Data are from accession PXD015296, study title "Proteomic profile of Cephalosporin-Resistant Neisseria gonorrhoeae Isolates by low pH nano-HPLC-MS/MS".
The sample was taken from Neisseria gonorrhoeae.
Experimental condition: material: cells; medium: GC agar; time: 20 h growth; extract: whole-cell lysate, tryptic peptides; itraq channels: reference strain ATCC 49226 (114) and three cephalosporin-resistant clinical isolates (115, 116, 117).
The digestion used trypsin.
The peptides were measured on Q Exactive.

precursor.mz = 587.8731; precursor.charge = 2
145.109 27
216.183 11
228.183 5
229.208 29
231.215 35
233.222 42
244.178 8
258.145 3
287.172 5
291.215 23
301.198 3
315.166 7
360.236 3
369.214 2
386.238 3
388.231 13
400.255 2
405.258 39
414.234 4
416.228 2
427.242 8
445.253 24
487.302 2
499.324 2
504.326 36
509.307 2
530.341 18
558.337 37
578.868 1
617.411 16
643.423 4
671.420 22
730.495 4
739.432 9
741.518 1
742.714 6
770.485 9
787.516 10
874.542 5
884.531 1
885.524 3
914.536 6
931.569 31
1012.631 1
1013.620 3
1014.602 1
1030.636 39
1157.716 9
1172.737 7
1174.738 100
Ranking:
* (itraq4)-VGSGLIVNK(itraq4) [0.99]
Modifications: an iTRAQ 4-plex tag on the N-terminus and an iTRAQ 4-plex tag on K9; Calculated monoisotopic mass: 1173.7325 Da; Error: -0.7 ppm; Share of listed intensity explained: 69%; Bonds covered: 8 of 8; Precursor neutral mass: 1173.732 Da; Order taken from the database: none
Labelled peaks:
* 1174.738 = p+
* 405.258 = y2+
* 558.337 = b5+
* 504.326 = y3+
* 931.569 = y8+
* 145.109 = cleaved tag
* 445.253 = b4+
* 291.215 = y1+
* 671.420 = b6+
* 530.341 = a5+
* 617.411 = y4+
* 388.231 = b3+
* 216.183 = a1+
* 787.516 = y6+
* 770.485 = b7+
* 427.242 = b4-H2O+
* 244.178 = b1+
* 315.166 = int. GSGL
* 914.536 = y8-NH3+
* 874.542 = y7+
* 643.423 = a6+
* 730.495 = y5+
* 360.236 = a3+
* 301.198 = b2+
* 258.145 = int. SGL
* 487.302 = y3-NH3+
* 884.531 = b8+
* 578.868 = p-H2O++